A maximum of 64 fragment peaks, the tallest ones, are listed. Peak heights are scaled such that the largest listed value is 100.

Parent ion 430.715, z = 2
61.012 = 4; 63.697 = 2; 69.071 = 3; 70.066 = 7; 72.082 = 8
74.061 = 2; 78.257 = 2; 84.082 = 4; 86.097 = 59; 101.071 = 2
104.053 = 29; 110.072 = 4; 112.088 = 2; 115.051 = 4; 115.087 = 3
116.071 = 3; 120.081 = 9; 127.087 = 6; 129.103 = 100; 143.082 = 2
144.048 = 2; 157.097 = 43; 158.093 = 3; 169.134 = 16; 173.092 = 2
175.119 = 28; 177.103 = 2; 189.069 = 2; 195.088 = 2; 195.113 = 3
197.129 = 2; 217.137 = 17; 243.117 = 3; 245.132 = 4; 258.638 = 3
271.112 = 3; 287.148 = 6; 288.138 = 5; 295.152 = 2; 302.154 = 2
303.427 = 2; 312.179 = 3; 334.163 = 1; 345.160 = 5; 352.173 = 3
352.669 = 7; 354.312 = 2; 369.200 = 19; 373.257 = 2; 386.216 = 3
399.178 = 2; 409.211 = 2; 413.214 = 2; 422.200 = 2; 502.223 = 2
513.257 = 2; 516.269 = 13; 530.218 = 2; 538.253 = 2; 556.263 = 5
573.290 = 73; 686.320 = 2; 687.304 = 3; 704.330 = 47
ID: [+43.0058]-IMGFGHR
Confidence in the match: 80%
Not ruled out: [+43.0058]-LMGFGHR, 5%; other, 15%
Mass alone cannot separate the I and L versions.
Precursor neutral mass: 859.415 Da
Labelled peaks, taking the likeliest candidate: a1 = 129.103; y5 = 573.290; Imm-L/I = 86.097; y6 = 704.330; b1 = 157.097; Imm-M = 104.053; y1 = 175.119; y3 = 369.200; y4 = 516.269; Imm-F = 120.081; y6(2+) = 352.669; y5(2+) = 287.148; b2 = 288.138; b3 = 345.160; y5-NH3 = 556.263; Imm-H = 110.072; y1-NH3 = 158.093; y6-NH3 = 687.304; y2 = 312.179; y3-NH3 = 352.173; y4(2+) = 258.638; Imm-R-NH3 = 112.088; int(MG) = 189.069; y2-NH3 = 295.152; int(GFGH) = 399.178; int(GH) = 195.088; prec-NH3(2+) = 422.200

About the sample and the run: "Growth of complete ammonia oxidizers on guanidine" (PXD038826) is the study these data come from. In terms of species, the sample is from Candidatus Nitrospira inopinata. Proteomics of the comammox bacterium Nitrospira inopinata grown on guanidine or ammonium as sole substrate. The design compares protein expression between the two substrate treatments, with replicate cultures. Digestion of the proteins employed trypsin. Spectra were acquired by HCD fragmentation; the instrument was Q Exactive HF.